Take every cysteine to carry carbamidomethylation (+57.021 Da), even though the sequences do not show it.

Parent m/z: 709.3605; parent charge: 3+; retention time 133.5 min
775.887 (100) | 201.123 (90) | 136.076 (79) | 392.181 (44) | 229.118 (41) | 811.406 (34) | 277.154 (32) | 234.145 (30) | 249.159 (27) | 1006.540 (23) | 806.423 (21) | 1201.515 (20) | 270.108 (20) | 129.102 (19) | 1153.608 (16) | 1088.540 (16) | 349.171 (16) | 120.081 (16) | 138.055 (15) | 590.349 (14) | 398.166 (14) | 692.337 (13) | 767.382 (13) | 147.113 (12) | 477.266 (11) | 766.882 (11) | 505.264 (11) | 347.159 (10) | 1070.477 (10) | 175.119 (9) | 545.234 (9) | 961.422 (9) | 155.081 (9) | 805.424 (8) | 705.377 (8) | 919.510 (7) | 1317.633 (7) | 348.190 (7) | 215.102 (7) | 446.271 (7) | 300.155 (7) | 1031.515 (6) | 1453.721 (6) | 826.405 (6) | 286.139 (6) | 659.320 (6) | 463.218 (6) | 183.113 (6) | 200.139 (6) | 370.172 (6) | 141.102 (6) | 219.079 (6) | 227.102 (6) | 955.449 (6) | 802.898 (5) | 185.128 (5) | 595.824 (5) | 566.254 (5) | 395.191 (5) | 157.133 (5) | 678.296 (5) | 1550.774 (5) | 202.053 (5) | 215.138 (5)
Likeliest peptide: DIYLAPGDQFSLTDLKDSK
Est. probability: 99%
PTMs: none; Chemical formula: C95H148N22O33; Error: +0.8 ppm; Share of listed intensity explained: 77%; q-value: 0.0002; Precursor neutral mass: 2125.060 Da; Order taken from the database: D1-I2, G7-Q9
Fragment annotation: 147.113 [y1], 234.145 [y2], 349.171 [y3], 477.266 [y4], 590.349 [y5], 705.377 [y6], 806.423 [y7], 919.510 [y8], 1006.540 [y9], 1153.608 [y10], 1453.721 [y13], 1550.774 [y14], 775.887 [y14^2], 811.406 [y15^2], 229.118 [b2], 392.181 [b3], 505.264 [b4], 129.102 [y1-18], 766.882 [y14-18^2], 802.898 [y15-17^2], 955.449 [b9-18], 201.123 [a2], 155.081 [int(PG)], 157.133 [int(LA-28)], 185.128 [int(LA)], 215.138 [int(LT)], 249.159 [int(IY-28)], 270.108 [int(PGD)], 277.154 [int(IY)], 348.190 [int(YLA)], 398.166 [int(PGDQ)], 545.234 [int(PGDQF)], 120.081 [imm(F)], 136.076 [imm(Y)], 767.382 [y14-18^2 isotope]

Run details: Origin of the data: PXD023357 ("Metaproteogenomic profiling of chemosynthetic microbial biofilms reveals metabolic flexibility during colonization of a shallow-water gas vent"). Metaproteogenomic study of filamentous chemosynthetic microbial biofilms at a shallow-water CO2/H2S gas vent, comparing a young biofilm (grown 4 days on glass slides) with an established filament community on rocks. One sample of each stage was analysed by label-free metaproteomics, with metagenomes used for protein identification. Sample conditions: organism: microbial mat metagenome (Epsilon- and Gammaproteobacteria); material: filamentous microbial biofilm; setting: shallow-water marine gas vent, about 3 m depth; extract: total protein, Laemmli buffer and urea, in-gel trypsin digest; method: label-free nanoLC-MS/MS, C18, Q Exactive HF, data-dependent acquisition. The peptides result from digestion with trypsin.